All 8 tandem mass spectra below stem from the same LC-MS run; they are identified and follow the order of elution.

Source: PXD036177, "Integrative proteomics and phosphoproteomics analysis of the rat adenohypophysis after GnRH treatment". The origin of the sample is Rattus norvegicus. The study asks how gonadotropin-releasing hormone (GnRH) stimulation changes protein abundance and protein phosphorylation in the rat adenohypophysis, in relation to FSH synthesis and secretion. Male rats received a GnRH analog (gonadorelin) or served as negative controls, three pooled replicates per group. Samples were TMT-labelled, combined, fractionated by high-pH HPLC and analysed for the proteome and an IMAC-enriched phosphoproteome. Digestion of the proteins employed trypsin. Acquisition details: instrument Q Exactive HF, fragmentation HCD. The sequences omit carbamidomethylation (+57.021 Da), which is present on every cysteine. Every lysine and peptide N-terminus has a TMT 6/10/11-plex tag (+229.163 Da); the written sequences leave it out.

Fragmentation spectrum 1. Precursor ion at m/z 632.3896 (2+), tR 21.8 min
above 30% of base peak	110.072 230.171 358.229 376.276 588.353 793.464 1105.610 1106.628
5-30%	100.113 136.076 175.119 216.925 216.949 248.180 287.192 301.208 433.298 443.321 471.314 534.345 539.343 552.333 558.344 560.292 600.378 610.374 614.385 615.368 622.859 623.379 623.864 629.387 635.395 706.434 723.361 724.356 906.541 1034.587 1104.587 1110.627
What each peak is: {"y1 +K": 376.276, "y2 +G": 433.298, "y3 +T": 534.345, "y4 +T": 635.395, "y5 +A": 706.434, "y6 +S": 793.464, "y7 +I": 906.541, "b1 +G": 287.192, "b2 +A": 358.229, "b3 +I": 471.314, "b4 +S": 558.344, "b5 +A": 629.387, "a3": 443.321, "p-H2O²⁺": 623.379, "cleaved tag": 230.171}
Assignment: GAISATTGK
Confidence: 99%
Molecular formula: C49[13C]8H100N12[15N]2O17; Protein match: RCG19966 (Tspyl4, F7EPM0)

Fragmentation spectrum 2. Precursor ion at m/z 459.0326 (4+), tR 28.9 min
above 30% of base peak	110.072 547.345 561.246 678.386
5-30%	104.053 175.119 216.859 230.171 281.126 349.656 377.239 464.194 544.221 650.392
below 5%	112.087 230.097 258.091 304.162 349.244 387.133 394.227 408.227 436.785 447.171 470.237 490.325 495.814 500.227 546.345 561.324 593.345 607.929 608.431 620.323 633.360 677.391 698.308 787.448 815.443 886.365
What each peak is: {"y3 +PCK": 633.360, "y4²⁺ +K": 495.814, "b3 +LYS": 593.345, "H immonium": 110.072, "cleaved tag": 230.171}
Assignment: LYSIHKPCK
Confidence: 90%
Molecular formula: C76[13C]12H144N17[15N]3O19S; Protein match: Microfibril associated protein 2 (Mfap2, A0ABK0LJW2)
Probably co-isolated: FLGMHPCER/3 at m/z 459.23, with y1 175.119, y2 304.162, y3 464.194, b2 490.325, b3 547.345, y4 561.246, b4 678.386, y5 698.308, b5 815.443, y7 886.365

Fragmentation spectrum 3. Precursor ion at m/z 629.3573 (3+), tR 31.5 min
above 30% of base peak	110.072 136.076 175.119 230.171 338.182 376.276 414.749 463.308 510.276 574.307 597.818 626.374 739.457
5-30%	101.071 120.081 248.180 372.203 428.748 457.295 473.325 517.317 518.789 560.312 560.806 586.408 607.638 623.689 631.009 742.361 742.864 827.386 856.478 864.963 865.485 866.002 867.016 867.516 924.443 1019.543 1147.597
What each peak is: {"y1 +K": 376.276, "y2 +S": 463.308, "y3 +Y": 626.374, "y4 +I": 739.457, "y5 +Q": 867.516, "b4²⁺": 372.203, "b5 +I": 856.478, "b5²⁺": 428.748, "b6 +Y": 1019.543, "b6²⁺": 510.276, "b7 +Q": 1147.597, "b7²⁺": 574.307, "p-NH3³⁺": 623.689, "Q immonium": 101.071, "Y immonium": 136.076, "cleaved tag": 230.171}
Assignment: RNENIYQIYSK
Confidence: 99%
Molecular formula: C79[13C]8H138N20[15N]2O24; Protein match: Uncharacterized protein RGD1305828_predicted (Dpy19l4, A6JFT1)

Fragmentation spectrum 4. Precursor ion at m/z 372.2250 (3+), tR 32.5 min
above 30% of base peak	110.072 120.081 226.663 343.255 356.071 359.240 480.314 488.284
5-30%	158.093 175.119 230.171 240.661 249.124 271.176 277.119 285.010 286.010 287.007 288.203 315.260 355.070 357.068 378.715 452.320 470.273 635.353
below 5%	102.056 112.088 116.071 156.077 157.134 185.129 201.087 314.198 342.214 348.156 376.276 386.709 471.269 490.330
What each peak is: {"y1 +R": 175.119, "y2 +L": 288.203, "y3 +A": 359.240, "y4 +E": 488.284, "y5 +F": 635.353, "y6²⁺ +H": 386.709, "b1 +L": 343.255, "b2 +H": 480.314, "b2²⁺": 240.661, "b3²⁺ +F": 314.198, "b4²⁺ +E": 378.715, "y1-NH3": 158.093, "y2-NH3": 271.176, "y3-NH3": 342.214, "y4-H2O": 470.273, "a1": 315.260, "a2": 452.320, "int AL-CO": 157.134, "int AL": 185.129, "int EA": 201.087, "int FE-CO": 249.124, "int FE": 277.119, "int FEA": 348.156, "E immonium": 102.056, "H immonium": 110.072, "R-NH3 immonium": 112.088, "F immonium": 120.081, "cleaved tag": 230.171}
Assignment: LHFEALR
Confidence: 99%
Molecular formula: C49[13C]4H84N13[15N]O12; Protein match: Deoxyguanosine kinase (Dguok, D3ZDE4)

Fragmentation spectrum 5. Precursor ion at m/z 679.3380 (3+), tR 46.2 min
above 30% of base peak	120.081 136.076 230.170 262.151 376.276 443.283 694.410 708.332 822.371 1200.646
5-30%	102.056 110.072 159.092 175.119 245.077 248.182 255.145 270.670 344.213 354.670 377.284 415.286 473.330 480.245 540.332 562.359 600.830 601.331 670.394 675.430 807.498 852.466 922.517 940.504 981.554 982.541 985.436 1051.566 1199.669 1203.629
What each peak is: {"y1 +R": 175.119, "y2 +S": 262.151, "y6": 708.332, "y6²⁺": 354.670, "y7 +N": 822.371, "y8 +Y": 985.436, "b1 +N": 344.213, "b2 +V": 443.283, "b3 +P": 540.332, "b5 +PG": 694.410, "b6 +L": 807.498, "b7 +D": 922.517, "b8 +E": 1051.566, "a2": 415.286, "int DE": 245.077, "int PPGLD": 480.245, "E immonium": 102.056, "F immonium": 120.081, "Y immonium": 136.076, "cleaved tag": 230.170}
Assignment: NVPPGLDEYNPFSDSR
Confidence: 99%
Molecular formula: C87[13C]4H135N22[15N]O30; Protein match: Secretory carrier-associated membrane protein 1 (Scamp1, P56603)

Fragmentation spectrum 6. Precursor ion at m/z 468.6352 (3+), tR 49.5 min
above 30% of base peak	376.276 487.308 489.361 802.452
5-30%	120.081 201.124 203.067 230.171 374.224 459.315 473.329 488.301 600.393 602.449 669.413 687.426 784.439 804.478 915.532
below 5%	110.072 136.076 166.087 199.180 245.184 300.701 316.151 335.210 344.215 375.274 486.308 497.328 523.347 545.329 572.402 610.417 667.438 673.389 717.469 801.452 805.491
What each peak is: {"y1 +K": 376.276, "y2 +L": 489.361, "y2²⁺": 245.184, "y3 +I": 602.449, "y4 +D": 717.469, "b2 +GS": 374.224, "b3 +L": 487.308, "b4 +L": 600.393, "b5 +S": 687.426, "b6 +D": 802.452, "b7 +I": 915.532, "b5-H2O": 669.413, "b6-H2O": 784.439, "a3": 459.315, "a4": 572.402, "int SL": 201.124, "int SD": 203.067, "int LSD": 316.151, "cleaved tag": 230.171}
Assignment: GSLLSDILK
Confidence: 99%
Molecular formula: C58[13C]8H116N12[15N]2O18; Protein match: Immunoglobulin superfamily member 1 (Igsf1, Q925N6)

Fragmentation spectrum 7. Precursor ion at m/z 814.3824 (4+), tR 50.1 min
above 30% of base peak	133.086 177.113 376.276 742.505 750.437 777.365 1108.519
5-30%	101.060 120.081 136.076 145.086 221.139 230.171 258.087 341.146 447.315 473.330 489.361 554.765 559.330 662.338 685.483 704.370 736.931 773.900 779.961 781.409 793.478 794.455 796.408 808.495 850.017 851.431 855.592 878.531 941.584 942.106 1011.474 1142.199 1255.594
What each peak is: {"y7": 704.370, "y8 +F": 851.431, "y9 +C": 1011.474, "y10 +P": 1108.519, "y10²⁺": 554.765, "y11 +F": 1255.594, "b4": 662.338, "b5 +D": 777.365, "int PDQ": 341.146, "F immonium": 120.081, "Y immonium": 136.076, "cleaved tag": 230.171}
Assignment: EM[Oxidation]GVDPDQETYINYVFPCFGSVQSAR
Confidence: 90%
Molecular formula: C140[13C]4H213N34[15N]O47S2; Protein match: Leucine-rich PPR motif-containing protein, mitochondrial (Lrpprc, Q5SGE0)

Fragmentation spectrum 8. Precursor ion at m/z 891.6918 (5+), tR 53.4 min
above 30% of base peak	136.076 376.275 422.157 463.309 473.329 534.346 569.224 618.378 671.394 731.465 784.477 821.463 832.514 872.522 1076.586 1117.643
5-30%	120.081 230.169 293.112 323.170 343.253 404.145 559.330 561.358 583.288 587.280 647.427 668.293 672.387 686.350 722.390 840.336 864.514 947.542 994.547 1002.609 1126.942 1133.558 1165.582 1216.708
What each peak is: {"y1 +K": 376.275, "y2 +S": 463.309, "y3 +A": 534.346, "y4 +I": 647.427, "y12²⁺": 872.522, "y14²⁺ +ED": 994.547, "y27³⁺": 1126.942, "b5": 671.394, "b6 +I": 784.477, "b7 +Y": 947.542, "b8 +E": 1076.586, "int YE": 293.112, "int PPQ": 323.170, "Y immonium": 136.076, "cleaved tag": 230.169}
Assignment: AEVAAIYEPPQIGTQNSLELLEDPKAEVVDEIASK
Confidence: 90%
Molecular formula: C190[13C]12H328N43[15N]3O65; Protein match: Nuclear protein localization protein 4 homolog (Nploc4, Q9ES54)